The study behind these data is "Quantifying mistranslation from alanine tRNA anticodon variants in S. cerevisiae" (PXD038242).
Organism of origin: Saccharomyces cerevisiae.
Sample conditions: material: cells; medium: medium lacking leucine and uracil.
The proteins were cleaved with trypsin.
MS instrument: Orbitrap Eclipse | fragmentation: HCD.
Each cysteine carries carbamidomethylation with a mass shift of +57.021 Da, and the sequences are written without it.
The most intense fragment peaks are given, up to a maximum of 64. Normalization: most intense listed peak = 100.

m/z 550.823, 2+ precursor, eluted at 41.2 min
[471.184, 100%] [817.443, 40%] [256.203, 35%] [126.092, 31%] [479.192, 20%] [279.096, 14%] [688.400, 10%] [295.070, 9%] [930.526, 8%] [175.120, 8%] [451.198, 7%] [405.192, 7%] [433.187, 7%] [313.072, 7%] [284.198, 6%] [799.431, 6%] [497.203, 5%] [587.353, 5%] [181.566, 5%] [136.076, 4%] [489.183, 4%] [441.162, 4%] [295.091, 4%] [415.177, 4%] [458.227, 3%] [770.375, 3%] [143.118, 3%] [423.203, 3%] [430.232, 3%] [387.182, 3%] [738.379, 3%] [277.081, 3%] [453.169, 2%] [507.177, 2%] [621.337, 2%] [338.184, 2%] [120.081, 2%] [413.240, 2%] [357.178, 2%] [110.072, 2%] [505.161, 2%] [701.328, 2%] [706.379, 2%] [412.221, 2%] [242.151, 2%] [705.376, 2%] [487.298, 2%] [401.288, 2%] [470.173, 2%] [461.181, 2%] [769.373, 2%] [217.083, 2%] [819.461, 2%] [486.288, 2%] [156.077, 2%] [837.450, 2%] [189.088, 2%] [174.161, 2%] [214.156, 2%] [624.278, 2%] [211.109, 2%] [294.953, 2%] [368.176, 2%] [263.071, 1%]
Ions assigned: 175.12 is y1 +R | 401.29 is y3 +LI | 587.35 is y5 +GE | 688.40 is y6 +T | 817.44 is y7 +E | 930.53 is y8 +I | 284.20 is b2 +K(ac)I | 413.24 is b3 +E | 799.43 is y7-H2O | 143.12 is a1 | 256.20 is a2 | 126.09 is immonium K(ac)-NH3
Peptide: K(ac)IETGELIR, secure
PTMs: acetylation on K1; Elemental formula: C48H85N13O16; Calculated monoisotopic mass: 1099.6237 Da; Cleavages seen: 6 of 8; Protein's organism: Saccharomyces cerevisiae; Residues the ladder does not order: G5-E6